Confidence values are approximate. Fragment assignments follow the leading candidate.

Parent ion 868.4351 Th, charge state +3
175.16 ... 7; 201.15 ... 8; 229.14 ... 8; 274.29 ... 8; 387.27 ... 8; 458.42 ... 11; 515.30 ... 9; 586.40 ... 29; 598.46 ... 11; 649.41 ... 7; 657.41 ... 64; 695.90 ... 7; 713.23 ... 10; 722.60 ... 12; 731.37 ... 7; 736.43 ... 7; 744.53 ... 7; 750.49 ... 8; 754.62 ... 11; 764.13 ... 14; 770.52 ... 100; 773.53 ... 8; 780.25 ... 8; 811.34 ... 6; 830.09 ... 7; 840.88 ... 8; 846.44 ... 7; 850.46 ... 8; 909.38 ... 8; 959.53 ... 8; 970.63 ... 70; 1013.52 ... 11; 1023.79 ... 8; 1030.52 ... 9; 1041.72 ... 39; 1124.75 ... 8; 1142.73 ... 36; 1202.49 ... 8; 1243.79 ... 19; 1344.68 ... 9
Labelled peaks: 770.52 -> y7, 970.63 -> y9, 657.41 -> y6, 1041.72 -> y10, 1142.73 -> y11, 586.40 -> y5, 1243.79 -> y12, 722.60 -> b15-H2O^2, 458.42 -> y4, 1013.52 -> b10-NH3, 598.46 -> b6-H2O, 515.30 -> b5, 1344.68 -> y13, 1030.52 -> b10, 229.14 -> b2, 387.27 -> y3 or b4, 1124.75 -> y11-H2O, 959.53 -> b9, 1023.79 -> y10-H2O, 274.29 -> y2, 201.15 -> a2, 1202.49 -> b12, 175.16 -> y1, 731.37 -> b15^2
Potential peptides:
1. EVASQTNDNAGDGTTTATVLAQAIVR - 0.99
Modified residues: none | Mass error: +0.0 ppm | Matched intensity: 80% | Backbone bonds with an ion: 16 of 25 | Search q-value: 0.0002 | Neutral mass: 2602.283 Da | Order taken from the database: E1-V2, A3-Q5, T6-N9, G11-D12, T18-V19, A23-I24

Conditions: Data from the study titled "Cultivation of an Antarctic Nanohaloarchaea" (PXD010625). Conditions of this sample: run type: fraction series; organism: Candidatus Nanohaloarchaeum antarcticus with Halorubrum lacusprofundi (enrichment co-culture); material: cells (whole cell protein extract); extract: SDS-PAGE gel slice, in-gel trypsin digest; fraction: gel slice 95-175 kDa. Digestion: trypsin. The experiment used Orbitrap Fusion Lumos as its mass spectrometer. Fragments were measured at unit resolution, so match them within 0.5 m/z.